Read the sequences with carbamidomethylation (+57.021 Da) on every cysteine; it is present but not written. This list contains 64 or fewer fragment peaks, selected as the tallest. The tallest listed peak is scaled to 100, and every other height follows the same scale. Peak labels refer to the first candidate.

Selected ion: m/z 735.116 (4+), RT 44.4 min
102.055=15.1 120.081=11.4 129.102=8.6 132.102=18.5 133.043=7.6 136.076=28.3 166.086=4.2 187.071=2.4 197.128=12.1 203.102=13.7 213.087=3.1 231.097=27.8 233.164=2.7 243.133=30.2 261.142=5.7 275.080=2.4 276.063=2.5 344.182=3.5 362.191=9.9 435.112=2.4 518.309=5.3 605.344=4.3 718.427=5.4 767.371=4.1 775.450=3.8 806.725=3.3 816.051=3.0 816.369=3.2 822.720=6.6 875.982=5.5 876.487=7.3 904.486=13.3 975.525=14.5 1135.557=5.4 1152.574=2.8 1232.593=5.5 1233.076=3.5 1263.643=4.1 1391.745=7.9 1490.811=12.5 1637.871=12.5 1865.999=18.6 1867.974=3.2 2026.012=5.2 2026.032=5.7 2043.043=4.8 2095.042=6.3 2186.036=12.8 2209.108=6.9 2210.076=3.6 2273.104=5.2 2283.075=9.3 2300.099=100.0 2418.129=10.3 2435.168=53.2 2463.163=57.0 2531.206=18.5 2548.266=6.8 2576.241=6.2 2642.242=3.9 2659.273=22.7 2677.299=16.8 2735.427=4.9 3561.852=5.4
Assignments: 132.102 -> y_1, 261.142 -> y_2, 362.191 -> y_3, 518.309 -> b_4, 605.344 -> b_5, 718.427 -> b_6, 775.450 -> b_7, 904.486 -> b_8, 975.525 -> b_9, 1135.557 -> b_10, 1263.643 -> b_11, 1391.745 -> b_12, 1490.811 -> b_13, 1637.871 -> b_14, 875.982 -> b_15++, 1865.999 -> b_16, 2026.032 -> b_17, 2186.036 -> b_18, 2300.099 -> b_19, 767.371 -> b_19+++, 2463.163 -> b_20, 2576.241 -> b_21, 2677.299 -> b_22, 243.133 -> y_2-H2O, 344.182 -> y_3-H2O, 2283.075 -> b_19-NH3, 2659.273 -> b_22-H2O, 2435.168 -> a_20, 187.071 -> internal GE, 203.102 -> internal TE-CO, 213.087 -> internal TE-H2O, 231.097 -> internal TE, 275.080 -> internal CN, 276.063 -> internal DC, 435.112 -> internal CCN, 102.055 -> E immonium, 120.081 -> F immonium, 133.043 -> C(cam) immonium, 136.076 -> Y immonium, 876.487 -> b_15++ isotope
Possible identities: {"TRFISLGEACKKVFLDCCNYITEL": "99%"}
Modifications: only the fixed ones; Elemental formula: C129H205N33O39S3; Bonds covered: 20 of 23; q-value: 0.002; Species: Homo sapiens; Measured neutral mass: 2936.435 Da; Order not fixed by the main ion series: T1-I4

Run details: Species of origin: Homo sapiens. Sample details: material: serum. Protease treatment was omitted before the peptides were measured. Tandem mass spectra were obtained on Q Exactive.